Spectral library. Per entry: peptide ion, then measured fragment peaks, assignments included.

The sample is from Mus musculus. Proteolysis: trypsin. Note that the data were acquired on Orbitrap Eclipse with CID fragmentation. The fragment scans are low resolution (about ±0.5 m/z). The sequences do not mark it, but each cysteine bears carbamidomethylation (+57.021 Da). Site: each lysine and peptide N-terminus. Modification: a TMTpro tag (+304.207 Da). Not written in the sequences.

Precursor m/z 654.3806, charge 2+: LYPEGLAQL
{200.09, 3}, {242.13, 9} = y2-18, {243.13, 5}, {260.18, 19} = y2, {331.32, 8} = y3, {418.27, 9} = b1, {432.80, 12}, {451.37, 9}
{452.29, 3}, {489.42, 79}, {490.36, 3}, {501.60, 22}, {516.72, 4}, {522.25, 3}, {524.93, 100}, {539.44, 9}
{548.50, 3}, {551.34, 17}, {552.18, 6}, {556.43, 5}, {564.05, 3}, {565.01, 3}, {571.95, 3}, {578.37, 3}
{578.90, 3}, {579.97, 17}, {581.40, 42} = b2, {587.96, 4}, {588.80, 25}, {589.49, 4}, {596.19, 13}, {597.97, 6}
{610.89, 3}, {614.67, 4}, {627.43, 3}, {632.33, 4}, {636.40, 5}, {636.87, 3}, {641.02, 3}, {642.57, 3}
{645.43, 31} = precursor-18^2, {672.48, 3}, {701.94, 3}, {710.69, 4}, {727.38, 20} = y7, {728.15, 3}, {776.84, 5}, {784.95, 5}
{807.59, 13} = b4, {816.78, 3}, {833.89, 4}, {834.45, 4}, {842.09, 3}, {848.66, 4}, {864.51, 29} = b5, {890.42, 8} = y8
{948.66, 6}, {951.50, 3}, {977.63, 55} = b6, {978.53, 3} = b6+i, {1002.61, 3}, {1032.56, 4}, {1048.63, 61} = b7, {1049.48, 6} = b7+i
Estimated confidence: very strong

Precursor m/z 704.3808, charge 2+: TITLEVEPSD
{221.03, 2} = y2, {300.13, 1}, {318.16, 39} = y3, {429.22, 2}, {431.72, 1}, {447.31, 7} = y4, {481.41, 3}, {545.89, 5}
{546.53, 1}, {594.42, 1}, {631.50, 2}, {637.82, 2}, {674.24, 1}, {675.19, 2} = y6, {695.43, 2} = precursor-18^2, {696.53, 1}
{733.70, 3} = b4, {841.85, 2}, {862.56, 7} = b5, {903.81, 1}, {961.69, 20} = b6, {962.62, 1} = b6+i, {1090.08, 2}, {1090.70, 100} = b7
{1091.65, 6} = b7+i, {1249.82, 1}
Estimated confidence: very strong

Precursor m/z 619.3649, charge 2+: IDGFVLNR
{230.25, 4}, {271.85, 3}, {305.20, 3}, {334.02, 3}, {390.35, 3} = a1, {418.62, 7}, {447.21, 3}, {451.47, 17}
{487.09, 3}, {508.32, 5}, {529.06, 4}, {532.52, 3}, {533.42, 42} = b2, {552.43, 3}, {553.31, 5}, {559.74, 3}
{564.44, 4}, {565.33, 5}, {565.96, 3}, {568.79, 4}, {580.60, 5}, {584.04, 3}, {587.68, 3}, {588.20, 3}
{589.72, 4}, {590.58, 5} = b3, {598.11, 6}, {601.59, 6}, {604.23, 4}, {610.19, 23}, {611.10, 20}, {612.98, 4}
{613.58, 3}, {646.43, 4}, {674.65, 4}, {693.72, 6}, {694.54, 3}, {703.39, 7}, {705.50, 55} = y6, {706.09, 5}
{706.50, 4}, {737.47, 9} = b4, {813.60, 5}, {820.59, 17} = y7, {836.53, 15} = b5, {840.33, 4}, {848.09, 10}, {849.42, 95}
{850.66, 14}, {851.37, 5}, {862.78, 5}, {949.43, 4}, {949.96, 6}, {1008.59, 15}, {1062.49, 9}, {1063.69, 11} = b7
{1076.61, 5}, {1077.65, 12}, {1078.54, 7}, {1079.63, 100}, {1080.69, 19}, {1081.78, 34}, {1083.65, 5}, {1107.67, 5}
Estimated confidence: very strong

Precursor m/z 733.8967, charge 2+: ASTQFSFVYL
{295.28, 18} = y2, {394.35, 2} = y3, {420.33, 2}, {421.02, 2}, {454.72, 3}, {463.78, 2}, {528.38, 29}, {537.45, 15} = y9-18^2 or b7^2
{564.65, 3}, {566.25, 2}, {567.03, 2}, {568.58, 1}, {569.39, 2}, {575.85, 2}, {577.95, 2}, {578.79, 1}
{586.20, 2}, {586.84, 80}, {587.50, 5}, {624.16, 2}, {628.18, 1}, {644.01, 2}, {660.23, 1}, {665.65, 1}
{667.52, 3}, {668.37, 100}, {669.07, 5}, {676.24, 2}, {686.80, 1}, {690.04, 2}, {692.23, 2} = b4, {692.74, 1}
{696.66, 1}, {704.27, 1}, {715.67, 3}, {725.02, 3} = precursor-18^2, {775.40, 2}, {839.30, 3} = b5, {875.32, 3}, {891.45, 3}
{892.06, 2}, {899.58, 2}, {900.33, 2}, {901.35, 3}, {908.47, 2} = b6-18, {926.54, 4} = b6, {1007.89, 2}, {1012.97, 2}
{1019.95, 5}, {1021.03, 6}, {1021.58, 6}, {1022.10, 2}, {1022.55, 4}, {1023.31, 4}, {1037.60, 2}, {1048.35, 2}
{1073.55, 12} = b7, {1172.58, 34} = b8, {1173.56, 6} = b8+i, {1306.67, 2}, {1308.74, 2}, {1309.66, 3}, {1310.83, 2}, {1312.56, 4}
Estimated confidence: very strong

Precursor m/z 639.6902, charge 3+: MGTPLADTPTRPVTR
{337.27, 1}, {405.64, 2}, {413.85, 2}, {433.60, 2}, {436.36, 3} = b1, {442.59, 14}, {447.19, 2}, {451.52, 2}
{455.27, 2}, {455.89, 3}, {456.57, 2}, {464.60, 100} = y8^2, {472.38, 3} = y4, {546.40, 1}, {565.82, 1}, {576.21, 2}
{577.05, 2}, {594.43, 6} = b3, {595.91, 3}, {605.09, 2}, {613.87, 15} = y11^2, {619.09, 3}, {620.12, 2}, {625.32, 17}
{626.31, 3}, {628.10, 2}, {629.35, 1}, {630.88, 5}, {633.93, 2}, {656.74, 2}, {662.47, 2}, {681.40, 2}
{692.20, 2}, {723.77, 4}, {741.35, 3} = y14^2, {741.94, 2}, {776.38, 2}, {784.93, 5}, {799.76, 8}, {800.61, 12}
{801.59, 6}, {804.38, 3} = b5, {809.69, 7}, {810.64, 3}, {832.42, 3}, {844.80, 5}, {850.49, 2}, {858.51, 3}
{859.58, 2}, {863.46, 2}, {869.85, 2}, {871.76, 12} = b14^2, {872.62, 9}, {879.96, 52}, {881.01, 68}, {882.60, 3}
{883.07, 1}, {893.79, 2}, {894.56, 6}, {927.60, 3} = y8, {928.60, 2} = y8+i, {990.53, 31} = b7, {991.57, 20} = b7+i, {1120.73, 2}
Estimated confidence: very strong

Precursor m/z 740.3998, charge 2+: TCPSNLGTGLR
{230.17, 2}, {328.10, 2}, {345.31, 2} = y3, {362.24, 2}, {406.32, 9} = b1, {475.33, 2}, {486.31, 3} = y5-17, {489.25, 2}
{503.52, 4}, {538.72, 2}, {548.28, 2} = b2-18, {566.37, 9} = b2, {572.02, 1}, {616.58, 3} = y6, {658.39, 3}, {663.34, 2}
{685.98, 2}, {686.76, 2}, {707.66, 2}, {708.43, 7}, {709.46, 2}, {713.45, 3} = y7-17, {714.21, 2}, {718.54, 10}
{719.60, 3}, {720.94, 2}, {722.59, 6} = a4, {723.28, 3}, {726.74, 4}, {731.63, 26} = precursor-18^2, {732.82, 2}, {750.32, 2}
{779.41, 2}, {790.44, 2}, {864.39, 5} = b5, {884.91, 1}, {885.54, 1}, {897.56, 2}, {914.61, 17} = y9, {915.59, 4} = y9+i
{949.84, 2}, {977.53, 10} = b6, {1034.49, 4} = b7, {1074.59, 20} = y10, {1075.59, 3} = y10+i, {1135.58, 3} = b8, {1175.56, 6} = b9-17, {1192.60, 2} = b9
{1247.52, 2}, {1250.61, 9}, {1277.80, 3} = a10, {1303.66, 2}, {1304.75, 6}, {1305.75, 8} = b10, {1318.67, 8}, {1319.64, 8}
{1320.65, 6}, {1321.73, 100}, {1322.76, 27}, {1323.73, 6}, {1324.60, 4}, {1325.68, 14}, {1349.80, 6}, {1350.59, 2}
Estimated confidence: very strong